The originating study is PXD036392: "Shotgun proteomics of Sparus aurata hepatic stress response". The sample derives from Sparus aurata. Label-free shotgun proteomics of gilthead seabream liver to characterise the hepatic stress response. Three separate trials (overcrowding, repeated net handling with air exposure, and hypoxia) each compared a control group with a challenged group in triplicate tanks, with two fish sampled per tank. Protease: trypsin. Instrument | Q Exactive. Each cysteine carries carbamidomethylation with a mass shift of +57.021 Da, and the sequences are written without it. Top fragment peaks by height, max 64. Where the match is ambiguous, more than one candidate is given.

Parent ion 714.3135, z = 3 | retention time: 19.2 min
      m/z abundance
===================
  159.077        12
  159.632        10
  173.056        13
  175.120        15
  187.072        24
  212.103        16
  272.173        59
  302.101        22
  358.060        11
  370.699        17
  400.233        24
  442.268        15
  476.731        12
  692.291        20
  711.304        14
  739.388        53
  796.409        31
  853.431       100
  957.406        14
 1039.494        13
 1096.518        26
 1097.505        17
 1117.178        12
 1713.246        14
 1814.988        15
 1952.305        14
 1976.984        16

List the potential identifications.
DGEEDKENQGGEGGPNQQPR
Match confidence: 0.90

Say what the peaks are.
| m/z | ion |
|---|---|
| 159.08 | internal GE-CO |
| 173.06 | b2 |
| 175.12 | y1 |
| 187.07 | internal GE |
| 212.10 | internal PN |
| 272.17 | y2 |
| 302.10 | b3 |
| 400.23 | y3 |
| 739.39 | y6 |
| 796.41 | y7 |
| 853.43 | y8 |
| 1039.49 | y10 |
| 1096.52 | y11 |